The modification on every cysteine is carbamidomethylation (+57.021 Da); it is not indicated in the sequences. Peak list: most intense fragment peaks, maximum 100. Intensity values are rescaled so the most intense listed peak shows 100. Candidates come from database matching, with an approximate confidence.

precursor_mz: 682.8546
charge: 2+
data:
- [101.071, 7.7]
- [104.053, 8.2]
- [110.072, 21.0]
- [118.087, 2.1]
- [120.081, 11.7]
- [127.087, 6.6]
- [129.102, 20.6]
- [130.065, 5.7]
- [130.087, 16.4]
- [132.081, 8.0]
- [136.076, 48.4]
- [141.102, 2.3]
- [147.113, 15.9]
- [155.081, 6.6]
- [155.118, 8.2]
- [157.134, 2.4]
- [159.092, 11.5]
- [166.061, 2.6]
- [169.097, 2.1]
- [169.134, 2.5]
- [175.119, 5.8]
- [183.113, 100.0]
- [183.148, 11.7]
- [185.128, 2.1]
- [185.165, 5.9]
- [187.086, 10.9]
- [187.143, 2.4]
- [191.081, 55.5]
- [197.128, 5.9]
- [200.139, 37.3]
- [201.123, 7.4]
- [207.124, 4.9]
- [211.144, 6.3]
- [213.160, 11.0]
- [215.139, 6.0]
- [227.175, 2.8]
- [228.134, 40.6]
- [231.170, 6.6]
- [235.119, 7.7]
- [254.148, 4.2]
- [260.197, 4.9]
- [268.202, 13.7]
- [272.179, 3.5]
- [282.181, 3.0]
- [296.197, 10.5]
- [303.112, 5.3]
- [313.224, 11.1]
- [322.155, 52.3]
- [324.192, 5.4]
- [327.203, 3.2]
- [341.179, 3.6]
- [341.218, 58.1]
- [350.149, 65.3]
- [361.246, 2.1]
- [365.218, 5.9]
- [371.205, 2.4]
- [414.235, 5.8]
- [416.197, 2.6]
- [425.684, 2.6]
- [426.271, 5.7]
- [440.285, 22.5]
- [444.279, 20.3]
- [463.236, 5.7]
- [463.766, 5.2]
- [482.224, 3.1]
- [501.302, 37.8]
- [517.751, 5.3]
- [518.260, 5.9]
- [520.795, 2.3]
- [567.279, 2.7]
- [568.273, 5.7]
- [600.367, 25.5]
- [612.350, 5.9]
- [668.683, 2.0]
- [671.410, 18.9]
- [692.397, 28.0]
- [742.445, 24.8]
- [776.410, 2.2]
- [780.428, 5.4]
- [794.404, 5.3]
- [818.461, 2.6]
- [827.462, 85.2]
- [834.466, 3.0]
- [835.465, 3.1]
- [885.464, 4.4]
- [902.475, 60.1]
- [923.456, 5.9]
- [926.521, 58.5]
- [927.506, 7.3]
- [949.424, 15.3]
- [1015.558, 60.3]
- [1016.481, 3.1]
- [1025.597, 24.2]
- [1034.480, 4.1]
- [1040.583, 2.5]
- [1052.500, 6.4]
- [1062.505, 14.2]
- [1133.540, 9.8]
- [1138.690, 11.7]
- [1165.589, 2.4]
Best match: YWLCAAVGPSIK
Posterior probability: 0.99
Other candidates: none in contention
PTMs: only the fixed ones | Calculated monoisotopic mass: 1363.6958 Da | Precursor mass error: -0.9 ppm | Share of listed intensity explained: 39% | Cleavages seen: 9 of 11 | Observed mass: 1363.695 Da | Order not shown by the fragments: Y1-W2, P9-S10
Annotation:
129.102,y1-H2O
130.087,y1-NH3
136.076,imm Y
147.113,y1
159.092,imm W
228.134,internal AVG
254.148,internal VGP
260.197,y2
303.112,internal CAA
322.155,a2
327.203,y7-H2O++
341.179,internal VGPS
350.149,b2
416.197,internal LCAA
426.271,y4-H2O
444.279,y4
463.236,b3
501.302,y5
600.367,y6
671.410,y7
742.445,y8
902.475,y9
1015.558,y10

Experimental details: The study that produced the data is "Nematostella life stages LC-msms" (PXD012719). The sample was taken from Nematostella vectensis. For digestion, trypsin was used. Mass spectrometer: Q Exactive. Note that fragments of known charge are reported as if singly charged.